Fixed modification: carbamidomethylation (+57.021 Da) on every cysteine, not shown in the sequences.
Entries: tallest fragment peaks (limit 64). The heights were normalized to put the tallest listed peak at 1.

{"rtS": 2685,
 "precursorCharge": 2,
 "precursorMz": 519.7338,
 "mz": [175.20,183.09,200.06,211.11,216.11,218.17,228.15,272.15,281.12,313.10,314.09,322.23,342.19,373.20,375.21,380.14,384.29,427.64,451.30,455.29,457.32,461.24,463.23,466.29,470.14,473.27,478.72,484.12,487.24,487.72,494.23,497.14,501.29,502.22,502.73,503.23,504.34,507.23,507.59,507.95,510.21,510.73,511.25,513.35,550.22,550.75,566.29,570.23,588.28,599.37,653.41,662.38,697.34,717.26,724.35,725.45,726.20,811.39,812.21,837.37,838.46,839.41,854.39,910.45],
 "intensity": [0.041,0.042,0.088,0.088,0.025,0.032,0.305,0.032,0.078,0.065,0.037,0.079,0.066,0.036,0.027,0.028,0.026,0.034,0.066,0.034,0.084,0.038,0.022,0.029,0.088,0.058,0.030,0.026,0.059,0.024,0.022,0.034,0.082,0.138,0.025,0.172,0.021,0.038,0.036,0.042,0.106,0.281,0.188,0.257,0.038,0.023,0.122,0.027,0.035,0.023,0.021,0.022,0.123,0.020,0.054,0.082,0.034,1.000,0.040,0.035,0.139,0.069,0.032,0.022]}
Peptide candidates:
1. VQNMDEFR, confident, 99%
Modified residues: none
Molecular formula: C43H67N13O15S
Explained intensity: 50%
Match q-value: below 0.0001
Protein match: Inositol 1,4,5-trisphosphate receptor (AB1Y20_010572, A0AB34IS99)
Species: Prymnesium parvum
Neutral mass: 1037.453 Da
Order taken from the database: none
Labelled peaks: 811.39 -> y_6 | 228.15 -> b_2 | 510.73 -> p-H2O 2+ | 697.34 -> y_5 | 566.29 -> y_4 | 200.06 -> a_2 | 211.11 -> b_2-NH3 | 470.14 -> y_7 2+ | 322.23 -> y_2 | 451.30 -> y_3 | 342.19 -> b_3 | 473.27 -> b_4 | 175.20 -> y_1 | 812.21 -> y_6 isotope | 588.28 -> b_5 | 455.29 -> b_4-H2O | 570.23 -> b_5-H2O | 717.26 -> b_6

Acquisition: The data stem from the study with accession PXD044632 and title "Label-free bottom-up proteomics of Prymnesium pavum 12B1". Organism(s): Prymnesium parvum. Conditions of this sample: strain: 12B1; material: lyophilized cell pellet; extract: tryptic peptides (urea/SDS lysate). Digested with trypsin. For these measurements the instrument was Orbitrap Fusion and fragmentation was done by CID. Fragment tolerance: 0.5 m/z.